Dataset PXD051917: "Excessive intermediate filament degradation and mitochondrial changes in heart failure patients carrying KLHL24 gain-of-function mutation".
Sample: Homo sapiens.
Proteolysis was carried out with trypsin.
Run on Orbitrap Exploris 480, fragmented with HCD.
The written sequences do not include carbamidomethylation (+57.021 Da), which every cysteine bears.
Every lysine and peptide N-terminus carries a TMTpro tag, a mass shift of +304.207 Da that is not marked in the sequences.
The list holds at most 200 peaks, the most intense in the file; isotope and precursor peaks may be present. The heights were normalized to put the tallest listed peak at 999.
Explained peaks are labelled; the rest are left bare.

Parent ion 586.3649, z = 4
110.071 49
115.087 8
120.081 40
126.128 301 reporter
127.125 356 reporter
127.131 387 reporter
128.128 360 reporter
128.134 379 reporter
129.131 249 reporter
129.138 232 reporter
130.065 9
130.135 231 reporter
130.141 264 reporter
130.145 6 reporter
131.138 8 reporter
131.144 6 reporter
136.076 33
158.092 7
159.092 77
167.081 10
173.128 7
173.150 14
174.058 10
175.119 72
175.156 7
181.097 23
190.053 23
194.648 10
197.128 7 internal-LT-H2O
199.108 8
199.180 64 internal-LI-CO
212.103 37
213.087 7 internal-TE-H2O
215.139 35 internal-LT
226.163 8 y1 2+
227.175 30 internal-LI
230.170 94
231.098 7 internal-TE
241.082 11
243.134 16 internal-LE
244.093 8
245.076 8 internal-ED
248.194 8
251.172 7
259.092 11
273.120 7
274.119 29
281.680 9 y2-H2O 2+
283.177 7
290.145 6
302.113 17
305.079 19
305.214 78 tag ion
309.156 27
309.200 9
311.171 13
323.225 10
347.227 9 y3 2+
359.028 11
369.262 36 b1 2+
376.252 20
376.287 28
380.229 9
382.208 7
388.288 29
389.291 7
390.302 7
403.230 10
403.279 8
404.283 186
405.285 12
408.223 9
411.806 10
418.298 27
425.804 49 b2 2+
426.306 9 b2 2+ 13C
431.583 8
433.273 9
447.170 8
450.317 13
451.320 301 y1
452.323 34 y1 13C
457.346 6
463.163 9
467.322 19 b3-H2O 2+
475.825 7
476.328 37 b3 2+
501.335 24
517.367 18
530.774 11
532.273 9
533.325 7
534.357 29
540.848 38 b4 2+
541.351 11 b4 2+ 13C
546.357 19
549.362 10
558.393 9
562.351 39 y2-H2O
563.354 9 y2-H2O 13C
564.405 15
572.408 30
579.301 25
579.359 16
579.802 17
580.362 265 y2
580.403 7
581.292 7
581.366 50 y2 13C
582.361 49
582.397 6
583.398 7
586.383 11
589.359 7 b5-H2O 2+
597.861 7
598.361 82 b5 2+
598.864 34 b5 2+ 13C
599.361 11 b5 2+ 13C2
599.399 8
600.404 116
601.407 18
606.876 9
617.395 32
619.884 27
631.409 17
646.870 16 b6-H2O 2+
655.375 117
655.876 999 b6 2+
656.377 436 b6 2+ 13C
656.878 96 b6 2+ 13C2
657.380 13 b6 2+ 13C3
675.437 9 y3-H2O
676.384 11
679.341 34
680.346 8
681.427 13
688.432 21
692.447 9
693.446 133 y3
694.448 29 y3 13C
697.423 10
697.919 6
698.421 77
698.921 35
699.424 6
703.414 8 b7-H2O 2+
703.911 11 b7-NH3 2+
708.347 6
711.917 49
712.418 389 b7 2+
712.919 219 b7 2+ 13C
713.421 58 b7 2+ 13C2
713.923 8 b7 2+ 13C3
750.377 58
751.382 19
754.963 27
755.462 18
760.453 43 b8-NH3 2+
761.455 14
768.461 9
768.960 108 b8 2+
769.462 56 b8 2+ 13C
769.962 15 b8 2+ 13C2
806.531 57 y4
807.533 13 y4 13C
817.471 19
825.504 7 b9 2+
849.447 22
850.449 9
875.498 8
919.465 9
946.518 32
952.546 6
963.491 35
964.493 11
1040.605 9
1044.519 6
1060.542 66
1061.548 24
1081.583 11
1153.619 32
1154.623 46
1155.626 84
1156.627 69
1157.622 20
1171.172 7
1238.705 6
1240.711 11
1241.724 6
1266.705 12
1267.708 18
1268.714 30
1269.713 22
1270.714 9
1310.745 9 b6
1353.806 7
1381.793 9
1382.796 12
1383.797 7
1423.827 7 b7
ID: KLTEDDLILLEK - 0.99
Modifications: only the fixed ones | Explained intensity: 70% | Neutral mass: 2341.430 Da | Residues whose order the peaks leave open: none
Apparently also in the isolation window: VPVPPNVAFELDR (3+), giving 175.119 y1, 290.145 y2, 403.230 y3, 501.335 b2, 532.273 y4, 600.404 b3, 679.341 y5, 750.377 y6, 849.447 y7, 963.491 y8, 1060.542 y9